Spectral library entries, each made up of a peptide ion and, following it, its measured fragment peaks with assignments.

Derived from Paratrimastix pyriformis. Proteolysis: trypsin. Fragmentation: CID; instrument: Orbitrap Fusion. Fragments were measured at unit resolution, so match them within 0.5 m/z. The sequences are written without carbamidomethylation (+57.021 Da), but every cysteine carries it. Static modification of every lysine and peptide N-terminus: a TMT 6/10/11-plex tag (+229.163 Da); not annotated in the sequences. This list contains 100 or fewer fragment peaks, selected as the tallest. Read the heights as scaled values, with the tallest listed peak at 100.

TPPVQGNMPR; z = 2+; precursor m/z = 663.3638
230.2 [11]
255.2 [2] = y2-NH3
259.3 [1]
272.2 [1]
287.3 [10]
303.3 [9] = a1
309.3 [2]
312.6 [1]
330.6 [1]
331.3 [26] = b1
334.6 [1]
343.3 [6]
361.3 [2]
362.2 [1]
424.2 [8]
425.2 [4]
425.9 [2]
449.8 [2] = y8++
458.4 [2]
473.3 [2]
491.5 [1]
497.7 [2]
498.3 [48] = y9++
517.1 [1]
519.3 [2]
527.5 [1]
530.4 [2]
549.2 [1]
552.4 [1]
554.1 [2]
568.5 [1]
574.2 [3]
578.0 [1]
583.5 [2]
587.1 [3]
596.5 [2] = a4
600.2 [2]
605.6 [11]
610.9 [1]
613.7 [2]
614.8 [2]
616.1 [2]
617.0 [2]
618.9 [2]
621.9 [1]
623.1 [1]
624.4 [5] = b4
627.5 [2]
631.1 [15]
632.2 [3]
632.8 [3]
634.7 [2]
635.6 [1]
636.3 [1]
636.9 [9]
638.0 [2]
639.9 [1]
641.6 [32]
642.8 [8]
644.5 [2]
645.3 [4]
646.9 [1]
648.5 [6]
651.2 [9]
654.4 [35] = p-H2O++
657.4 [3]
702.2 [4]
703.1 [1]
727.9 [2]
745.6 [2]
752.6 [2]
758.4 [1]
771.3 [1]
773.5 [2]
774.5 [1]
793.3 [2]
801.9 [2]
898.4 [7] = y8
901.4 [6]
902.6 [11]
915.4 [1]
917.1 [1]
923.5 [2] = b7
978.6 [2] = y9-NH3
983.5 [7]
994.8 [2]
995.7 [100] = y9
998.2 [2]
1054.6 [8] = b8
1096.6 [9]
1097.3 [2]
1132.8 [2]
1133.6 [3] = b9-H2O
1135.6 [2]
1153.7 [2]
1167.7 [3]
1168.8 [5]
1169.6 [7]
1170.7 [5]
1171.7 [5]
P(correct): 99%

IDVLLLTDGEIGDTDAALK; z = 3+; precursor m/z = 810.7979
302.2 [2]
313.4 [2]
375.6 [5]
376.3 [48] = y1
377.3 [8] = y1 isotope
387.2 [1]
403.2 [5]
449.0 [4]
458.3 [1]
460.2 [2]
471.5 [2]
472.3 [2]
488.3 [2]
489.4 [46] = y2
490.4 [13] = y2 isotope
499.5 [4]
501.4 [3]
502.1 [2]
516.2 [6]
531.2 [4]
532.2 [1]
542.4 [2]
557.3 [6] = b3
558.6 [1]
559.8 [3]
560.4 [18] = y3
561.4 [6] = y3 isotope
567.0 [6] = y9++
573.2 [2]
574.2 [2]
585.7 [6]
629.4 [2]
631.4 [10] = y4
632.5 [4] = y4 isotope
640.8 [4]
644.3 [6]
645.4 [1]
650.1 [20] = b10++
651.2 [1]
660.1 [1]
670.4 [8] = b4
671.4 [4] = b4 isotope
688.2 [2]
697.7 [2]
706.7 [19] = b11++
717.6 [2]
735.2 [8] = b12++
746.3 [10]
747.5 [4]
758.4 [2]
783.6 [20] = b5
784.6 [10] = b5 isotope
790.5 [2]
799.1 [9]
843.3 [24] = b14++
847.5 [3] = y6
848.6 [2] = y6 isotope
891.9 [3]
896.7 [29] = b6
897.8 [13] = b6 isotope
900.9 [7]
904.3 [2]
905.1 [2]
926.8 [2]
927.6 [7]
936.5 [41] = b16++
944.5 [2] = y7-H2O
945.5 [2]
963.0 [20]
970.8 [1]
972.0 [100]
975.4 [4]
997.7 [7] = b7
998.8 [6]
1001.7 [9] = y8-H2O
1002.8 [5] = y8-H2O isotope
1017.4 [2]
1018.4 [2]
1019.6 [26] = y8
1020.6 [15] = y8 isotope
1028.5 [58] = b18++
1029.2 [10]
1030.0 [3]
1046.5 [3]
1047.4 [2]
1112.7 [5] = b8
1113.8 [4] = b8 isotope
1114.7 [2]
1133.0 [3]
1159.6 [5]
1160.6 [3]
1170.8 [1]
1272.7 [2]
1273.6 [2]
1298.9 [11] = b10
1299.9 [9] = b10 isotope
1300.8 [2]
1412.0 [9]
1413.0 [12]
1414.5 [2]
P(correct): 99%

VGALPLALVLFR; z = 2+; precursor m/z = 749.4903
230.2 [24]
261.0 [2]
301.3 [17] = a1
305.1 [5] = y2-NH3
322.2 [2] = y2
329.4 [23] = b1
334.3 [9]
386.2 [12] = b2
389.5 [2]
390.8 [7]
418.3 [8] = y3-NH3
426.3 [26]
427.4 [5]
429.3 [12] = a3
435.5 [2]
456.6 [4]
457.3 [44] = b3
458.2 [3] = b3 isotope
461.9 [4]
482.7 [19]
512.4 [3]
517.3 [4] = y4-NH3
532.3 [6]
533.2 [3]
534.4 [7] = y4
542.3 [17] = a4
562.3 [2]
570.3 [73] = b4
571.4 [3] = b4 isotope
603.3 [2]
609.2 [4]
613.4 [2]
617.2 [3]
622.7 [2]
633.2 [3]
640.2 [2]
647.8 [4]
658.8 [6]
660.2 [3]
666.0 [2]
667.8 [14]
672.7 [4]
675.3 [7]
681.3 [3]
686.7 [2]
690.9 [4]
708.3 [3]
716.5 [3]
718.4 [4] = y6
719.2 [2] = y6 isotope
727.1 [2]
728.2 [3]
731.1 [7]
731.9 [6]
733.6 [2]
734.2 [6]
737.1 [5]
737.9 [8]
738.8 [8]
740.4 [11] = p-H2O++
741.1 [5]
780.5 [13] = b6
781.1 [2]
816.7 [3]
818.8 [2]
837.2 [2]
851.6 [25] = b7
852.5 [4] = b7 isotope
853.2 [3]
910.1 [2]
911.6 [3] = y8-NH3
915.0 [3]
919.6 [2]
928.6 [100] = y8
929.6 [16] = y8 isotope
930.5 [4]
937.9 [2]
944.0 [4]
950.3 [2]
964.5 [14] = b8
965.5 [4] = b8 isotope
968.0 [2]
971.9 [3]
1041.7 [27] = y9
1042.6 [10] = y9 isotope
1063.7 [17] = b9
1112.7 [10] = y10
1169.9 [77] = y11
1171.1 [4] = y11 isotope
1173.1 [2]
1176.8 [19] = b10
1268.9 [18]
1324.1 [13]
1334.7 [2]
1340.0 [28]
1341.0 [32]
1342.1 [5]
1342.9 [10]
1343.9 [16]
1344.9 [2]
P(correct): 99%

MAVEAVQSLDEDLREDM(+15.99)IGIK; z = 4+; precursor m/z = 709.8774
251.1 [2]
330.2 [1]
366.3 [3]
374.1 [1]
375.2 [2]
376.3 [47] = y1
377.3 [8] = y1 isotope
392.2 [3]
404.0 [1]
415.8 [10] = b6++
460.3 [1]
479.8 [1]
488.3 [1]
489.4 [29] = y2
490.4 [6] = y2 isotope
514.5 [9]
523.5 [8]
524.9 [1]
528.4 [2]
545.3 [1]
546.4 [42] = y3
547.4 [10] = y3 isotope
548.2 [3]
570.3 [2]
571.0 [12]
580.1 [4]
597.1 [1]
603.9 [3] = y8++
604.6 [2]
621.9 [1]
628.6 [2]
636.7 [1]
637.4 [2]
647.2 [1]
659.5 [5] = y4
660.5 [8] = b4
661.4 [1] = b4 isotope
663.0 [1]
670.0 [6]
673.2 [2]
675.2 [2]
677.8 [5]
678.4 [2]
688.8 [2]
689.7 [3]
692.0 [3]
693.3 [8]
694.3 [3]
698.2 [2]
699.2 [1]
701.2 [6]
718.1 [2]
720.6 [1]
721.3 [3]
727.0 [48]
731.4 [9] = b5
732.5 [2] = b5 isotope
733.3 [1]
749.3 [3]
750.6 [2]
755.4 [7]
758.8 [9]
760.0 [2]
764.7 [20]
774.6 [1]
777.7 [7]
783.7 [100]
785.4 [2]
806.4 [2]
807.8 [2]
812.0 [4]
816.3 [8]
820.4 [1]
821.4 [68]
822.9 [4]
830.6 [11] = b6
831.5 [3] = b6 isotope
840.3 [19] = y12++
888.1 [1]
893.9 [7] = b14++
894.6 [9]
896.7 [9] = y13++
931.8 [2]
939.9 [3]
940.6 [6]
941.4 [1]
958.5 [5]
959.2 [2]
959.8 [1]
995.3 [2]
996.2 [1]
1004.6 [2]
1015.9 [3] = b16++
1016.6 [5]
1020.5 [2]
1028.5 [1]
1080.9 [3]
1090.1 [41]
1159.5 [1]
1175.2 [26]
P(correct): 99%

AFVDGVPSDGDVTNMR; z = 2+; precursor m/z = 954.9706
301.2 [6] = b1
420.3 [4]
448.2 [11] = b2
449.3 [5] = b2 isotope
519.3 [2] = a3
521.3 [4] = y4
547.2 [11] = b3
548.4 [4] = b3 isotope
564.5 [2]
565.4 [2]
620.4 [36] = y5
621.4 [14] = y5 isotope
662.3 [66] = b4
663.4 [32] = b4 isotope
666.3 [2]
718.3 [2]
719.3 [18] = b5
720.4 [9] = b5 isotope
724.2 [2]
790.4 [16] = a6
791.3 [9]
792.3 [48] = y7
793.4 [27] = y7 isotope
794.6 [2]
807.7 [2]
818.5 [44] = b6
819.5 [25] = b6 isotope
851.2 [2]
857.3 [4]
858.4 [4]
865.4 [4]
866.8 [2]
871.4 [2]
873.1 [2]
902.8 [3]
911.3 [100]
912.6 [23]
914.4 [2]
915.6 [2]
919.5 [17]
920.7 [8]
921.8 [6]
922.6 [3]
923.4 [7]
924.2 [5]
928.6 [2]
933.4 [3]
934.3 [4]
937.6 [4]
938.4 [6]
946.7 [14]
977.8 [2]
983.6 [3]
984.8 [7]
989.4 [15]
990.4 [26]
991.7 [85]
993.3 [2]
994.1 [2]
995.8 [2]
999.5 [2]
1000.4 [2]
1015.5 [2]
1027.6 [2]
1028.7 [3]
1036.4 [2]
1044.3 [2]
1045.5 [2]
1074.5 [4] = y10-NH3
1075.4 [2] = y10-NH3 isotope
1091.5 [37] = y10
1092.5 [39]
1093.4 [4]
1117.7 [19] = b9
1118.7 [27]
1119.8 [2]
1135.3 [2]
1191.6 [3]
1230.6 [2]
1247.6 [41] = y12
1248.7 [55]
1250.0 [7]
1272.8 [2]
1289.7 [12] = b11
1290.8 [21]
1344.8 [2]
1345.7 [2]
1362.8 [6] = y13
1363.8 [13]
1389.8 [2]
1461.7 [4] = y14
1462.9 [8]
1604.8 [2]
1608.9 [3] = y15
1609.9 [7]
1681.0 [2]
1752.8 [3]
1754.0 [4]
1755.0 [5]
1756.1 [3]
P(correct): 99%

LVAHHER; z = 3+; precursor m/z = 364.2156
110.1 [30] = imm. H
111.0 [2]
112.1 [1]
157.1 [1]
158.1 [1]
175.2 [18] = y1
176.1 [1]
203.2 [1]
209.3 [1]
221.2 [70] = y3++
221.9 [5]
230.3 [2]
249.2 [2]
267.2 [2]
272.2 [3]
280.8 [1]
285.3 [2]
286.2 [2]
287.2 [1]
289.7 [32] = y4++
290.4 [4]
294.8 [2]
304.3 [33] = y2
305.4 [3]
307.8 [6]
311.8 [13]
312.5 [1]
315.3 [1]
325.8 [33] = b4++
338.4 [2]
343.2 [10] = b1
344.3 [6]
352.7 [2]
358.3 [21] = p-H2O+++
372.3 [1]
374.9 [2] = y6++
380.4 [7]
394.4 [11] = b5++
406.2 [3]
414.3 [2]
423.2 [1]
424.2 [2]
431.4 [1]
441.2 [100] = y3
442.3 [31]
443.3 [4]
444.9 [3]
449.9 [2]
459.0 [23] = b6++
467.1 [9]
468.2 [12]
485.4 [2] = a3
512.5 [4]
513.4 [87] = b3
514.4 [16] = b3 isotope
578.2 [8] = y4
579.2 [1] = y4 isotope
622.4 [5]
623.5 [1]
649.3 [2] = y5
650.4 [30] = b4
651.5 [5] = b4 isotope
P(correct): 99%